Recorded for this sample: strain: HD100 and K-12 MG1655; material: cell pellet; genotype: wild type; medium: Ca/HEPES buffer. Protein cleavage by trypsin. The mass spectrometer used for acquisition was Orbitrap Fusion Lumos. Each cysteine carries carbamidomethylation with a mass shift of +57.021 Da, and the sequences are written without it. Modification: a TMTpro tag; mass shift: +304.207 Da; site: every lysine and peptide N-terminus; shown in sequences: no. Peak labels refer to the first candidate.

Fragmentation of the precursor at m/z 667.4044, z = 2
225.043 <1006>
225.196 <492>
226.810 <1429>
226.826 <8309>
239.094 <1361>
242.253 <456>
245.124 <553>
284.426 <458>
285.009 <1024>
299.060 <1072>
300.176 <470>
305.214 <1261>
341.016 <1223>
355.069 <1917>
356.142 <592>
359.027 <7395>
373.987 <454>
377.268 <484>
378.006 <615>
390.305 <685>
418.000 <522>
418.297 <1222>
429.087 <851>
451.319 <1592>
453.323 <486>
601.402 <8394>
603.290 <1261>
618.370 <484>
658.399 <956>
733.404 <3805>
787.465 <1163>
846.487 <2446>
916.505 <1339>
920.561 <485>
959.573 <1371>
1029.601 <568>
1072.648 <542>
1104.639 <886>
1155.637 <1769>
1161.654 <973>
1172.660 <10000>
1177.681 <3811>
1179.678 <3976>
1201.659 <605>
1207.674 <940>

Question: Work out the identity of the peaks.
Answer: 601.40 (y5); 787.47 (y7 +AD); 916.51 (y8 +E); 418.30 (b1 +I); 733.40 (b4 +EAD); 846.49 (b5 +L); 959.57 (b6 +L); 1072.65 (b7 +L); 245.12 (y2-NH3); 390.31 (a1); 658.40 (precursor-H2O++); 305.21 (tag ion)

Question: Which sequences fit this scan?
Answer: IEADLLLSR - secure

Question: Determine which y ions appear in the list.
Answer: y5, y7 and y8.

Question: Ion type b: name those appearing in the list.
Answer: b1, b4, b5, b6 and b7.

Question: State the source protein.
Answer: Transporter (B9G79_14060, A0A1Z3NAW0), residues 320 to 328.